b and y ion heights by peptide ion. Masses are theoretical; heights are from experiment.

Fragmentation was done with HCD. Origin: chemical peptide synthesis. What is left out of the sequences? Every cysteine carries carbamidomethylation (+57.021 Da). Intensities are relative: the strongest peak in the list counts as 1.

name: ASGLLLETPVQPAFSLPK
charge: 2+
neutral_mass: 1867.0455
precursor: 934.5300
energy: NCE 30
msms:
  1083.620: 1.00  # y10
  1184.667: 0.49  # y11
  442.266: 0.47  # b5
  1313.710: 0.44  # y12
  759.440: 0.39  # y7
  329.182: 0.36  # b4
  1426.794: 0.26  # y13
  244.166: 0.25  # y2
  555.350: 0.15  # b6
  887.499: 0.10  # y8
  684.393: 0.09  # b7
  444.282: 0.08  # y4
  216.098: 0.07  # b3
  1539.878: 0.07  # y14
  357.250: 0.06  # y3
  592.837: 0.05  # y11^2
  785.440: 0.05  # b8
  591.350: 0.04  # y5
  147.113: 0.03  # y1

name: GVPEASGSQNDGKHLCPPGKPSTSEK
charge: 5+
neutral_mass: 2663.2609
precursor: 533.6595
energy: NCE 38
msms:
  648.320: 1.00  # y6
  514.275: 0.75  # y10^2
  1027.542: 0.45  # y10
  147.113: 0.35  # y1
  324.664: 0.34  # y6^2
  465.748: 0.31  # y9^2
  930.489: 0.29  # y9
  157.097: 0.28  # b2
  551.267: 0.25  # y5
  719.361: 0.25  # y13^2
  833.436: 0.18  # y8
  363.187: 0.14  # y3
  594.290: 0.12  # y11^2
  579.958: 0.11  # y16^3
  541.615: 0.11  # y15^3
  617.972: 0.10  # y17^3
  464.235: 0.10  # y4
  479.910: 0.10  # y13^3
  276.155: 0.07  # y2
  650.832: 0.07  # y12^2
  811.920: 0.07  # y15^2
  1187.573: 0.07  # y11
  708.676: 0.06  # y20^3
  737.687: 0.06  # y21^3
  926.455: 0.04  # y17^2
  343.185: 0.04  # y10^3

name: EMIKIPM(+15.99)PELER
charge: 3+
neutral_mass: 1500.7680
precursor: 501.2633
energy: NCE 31
msms:
  643.341: 1.00  # y5
  417.246: 0.16  # y3
  887.429: 0.14  # y7
  444.218: 0.13  # y7^2
  322.174: 0.09  # y5^2
  175.119: 0.09  # y1
  546.288: 0.08  # y4
  564.808: 0.04  # y9^2
  615.353: 0.04  # b5
  261.090: 0.03  # b2
  790.376: 0.02  # y6
  304.162: 0.02  # y2
  500.760: 0.02  # y8^2
  502.269: 0.02  # b4
  1000.513: 0.02  # y8
  621.350: 0.01  # y10^2
  664.335: 0.01  # b11^2

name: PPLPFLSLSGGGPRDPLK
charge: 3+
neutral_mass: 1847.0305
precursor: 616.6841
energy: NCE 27
msms:
  746.401: 1.00  # b15^2
  357.250: 0.57  # y3
  770.928: 0.26  # y15^2
  851.470: 0.19  # b17^2
  147.113: 0.14  # y1
  308.197: 0.11  # b3
  875.996: 0.10  # y17^2
  827.470: 0.05  # y16^2
  260.197: 0.04  # y2
  794.928: 0.03  # b16^2
  552.318: 0.03  # b5
  752.434: 0.03  # b7
  983.527: 0.03  # y10
  722.401: 0.02  # y14^2
  492.267: 0.02  # y10^2
  195.113: 0.02  # b2
  592.325: 0.02  # y12^2
  896.495: 0.02  # y9
  665.402: 0.02  # b6
  648.867: 0.02  # y13^2
  865.518: 0.02  # b8
  448.751: 0.01  # y9^2
  725.430: 0.01  # y6
  688.888: 0.01  # b14^2
  548.809: 0.01  # y11^2
  1183.643: 0.01  # y12
  782.452: 0.01  # y7
  405.250: 0.01  # b4
  952.550: 0.01  # b9
  1009.572: 0.01  # b10
  420.240: 0.01  # y8^2
  363.219: 0.01  # y6^2

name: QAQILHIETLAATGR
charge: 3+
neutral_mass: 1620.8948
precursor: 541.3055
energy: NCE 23
msms:
  475.262: 1.00  # y5
  404.225: 0.62  # y4
  591.336: 0.42  # y11^2
  647.878: 0.29  # y12^2
  711.907: 0.25  # y13^2
  534.793: 0.24  # y10^2
  333.188: 0.23  # y3
  689.394: 0.19  # y7
  588.346: 0.18  # y6
  747.425: 0.13  # y14^2
  200.103: 0.13  # b2
  818.437: 0.11  # y8
  238.135: 0.10  # y5^2
  294.677: 0.10  # y6^2
  517.785: 0.09  # b9^2
  232.140: 0.06  # y2
  345.201: 0.06  # y7^2
  931.521: 0.04  # y9
  467.261: 0.04  # b8^2
  346.198: 0.04  # b6^2
  328.162: 0.04  # b3
  574.327: 0.04  # b10^2
  466.264: 0.03  # y9^2
  609.846: 0.03  # b11^2
  402.740: 0.03  # b7^2
  691.389: 0.02  # b6
  202.616: 0.02  # y4^2
  175.119: 0.02  # y1
  1034.563: 0.01  # b9
  441.246: 0.01  # b4
  645.364: 0.01  # b12^2
  554.330: 0.01  # b5
  933.515: 0.01  # b8
  409.722: 0.01  # y8^2
  1068.580: 0.01  # y10
  1181.664: 0.01  # y11

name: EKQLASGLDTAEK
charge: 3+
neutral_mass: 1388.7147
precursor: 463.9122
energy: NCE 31
msms:
  563.267: 1.00  # y5
  820.405: 0.55  # y8
  733.373: 0.43  # y7
  448.240: 0.41  # y4
  676.351: 0.25  # y6
  258.145: 0.22  # b2
  347.193: 0.21  # y3
  276.155: 0.16  # y2
  147.113: 0.14  # y1
  499.287: 0.11  # b4
  446.225: 0.08  # y9^2
  714.378: 0.08  # b7
  386.203: 0.07  # b3
  329.182: 0.06  # b6^2
  570.325: 0.05  # b5
  338.679: 0.04  # y6^2
  410.706: 0.03  # y8^2
  891.442: 0.03  # y9
  557.791: 0.02  # b11^2
  285.666: 0.01  # b5^2
  630.843: 0.01  # y12^2
  224.624: 0.01  # y4^2

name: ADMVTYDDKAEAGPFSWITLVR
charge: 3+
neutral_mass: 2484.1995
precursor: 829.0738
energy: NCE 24
msms:
  1035.021: 1.00  # y18^2
  318.112: 0.51  # b3
  559.821: 0.47  # y9^2
  488.319: 0.34  # y4
  984.497: 0.29  # y17^2
  874.515: 0.28  # y7
  417.180: 0.26  # b4
  902.965: 0.25  # y16^2
  787.482: 0.25  # y6
  601.403: 0.24  # y5
  1084.555: 0.21  # y19^2
  1367.578: 0.19  # b13
  1118.636: 0.18  # y9
  588.332: 0.12  # y10^2
  1021.583: 0.12  # y8
  518.228: 0.11  # b5
  1239.520: 0.10  # b11
  1175.657: 0.10  # y10
  175.119: 0.09  # y1
  1310.557: 0.08  # b12
  845.452: 0.07  # y15^2
  849.869: 0.07  # b16^2
  274.187: 0.05  # y2
  187.071: 0.05  # b2

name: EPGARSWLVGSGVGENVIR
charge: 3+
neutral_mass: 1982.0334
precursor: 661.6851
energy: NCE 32
msms:
  687.378: 1.00  # y6
  987.522: 0.60  # y10
  843.468: 0.29  # y8
  175.119: 0.27  # y1
  630.357: 0.18  # y5
  786.447: 0.17  # y7
  897.458: 0.16  # b8
  501.314: 0.15  # y4
  930.500: 0.14  # y9
  1086.590: 0.14  # y11
  878.976: 0.10  # y17^2
  784.374: 0.10  # b7
  848.426: 0.08  # b17^2
  598.294: 0.07  # b6
  288.203: 0.07  # y2
  227.103: 0.06  # b2
  1053.548: 0.05  # b10
  1197.601: 0.05  # b12
  387.271: 0.04  # y3
  449.233: 0.04  # b8^2
  355.161: 0.03  # b4
  393.727: 0.03  # y7^2
  494.265: 0.03  # y10^2

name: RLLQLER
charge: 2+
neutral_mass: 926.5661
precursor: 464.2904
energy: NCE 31
msms:
  175.119: 1.00  # y1
  753.462: 0.51  # b6
  771.472: 0.38  # y6
  658.388: 0.28  # y5
  511.335: 0.25  # b4
  624.419: 0.22  # b5
  545.304: 0.09  # y4
  383.277: 0.08  # b3
  417.246: 0.06  # y3
  256.171: 0.04  # b4^2
  270.192: 0.04  # b2
  304.162: 0.03  # y2
  312.713: 0.01  # b5^2
  377.235: 0.01  # b6^2

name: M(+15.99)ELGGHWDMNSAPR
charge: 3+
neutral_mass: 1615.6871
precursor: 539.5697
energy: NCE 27
msms:
  670.812: 1.00  # y12^2
  614.270: 0.89  # y11^2
  790.351: 0.35  # y7
  675.324: 0.29  # y6
  277.085: 0.25  # b2
  544.284: 0.23  # y5
  430.241: 0.23  # y4
  735.333: 0.21  # y13^2
  976.431: 0.20  # y8
  390.169: 0.19  # b3
  557.248: 0.19  # y9^2
  272.172: 0.14  # y2
  585.759: 0.11  # y10^2
  343.209: 0.10  # y3

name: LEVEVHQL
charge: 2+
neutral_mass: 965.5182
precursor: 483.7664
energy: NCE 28
msms:
  724.399: 1.00  # y6
  243.134: 0.80  # b2
  853.441: 0.31  # y7
  397.219: 0.30  # y3
  625.330: 0.27  # y5
  132.102: 0.26  # y1
  496.288: 0.22  # y4
  835.431: 0.12  # b7
  342.202: 0.07  # b3
  260.160: 0.04  # y2

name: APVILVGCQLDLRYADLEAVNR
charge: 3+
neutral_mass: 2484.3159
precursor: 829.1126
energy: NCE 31
msms:
  946.968: 1.00  # y16^2
  996.502: 0.94  # y17^2
  1053.044: 0.93  # y18^2
  1109.586: 0.65  # y19^2
  660.357: 0.39  # y11^2
  268.166: 0.29  # b3
  169.097: 0.26  # b2
  1159.120: 0.23  # y20^2
  701.394: 0.21  # y6
  381.250: 0.20  # b4
  494.334: 0.15  # b5
  918.457: 0.13  # y15^2
  175.119: 0.06  # y1
  1050.521: 0.06  # y9
  459.267: 0.04  # y4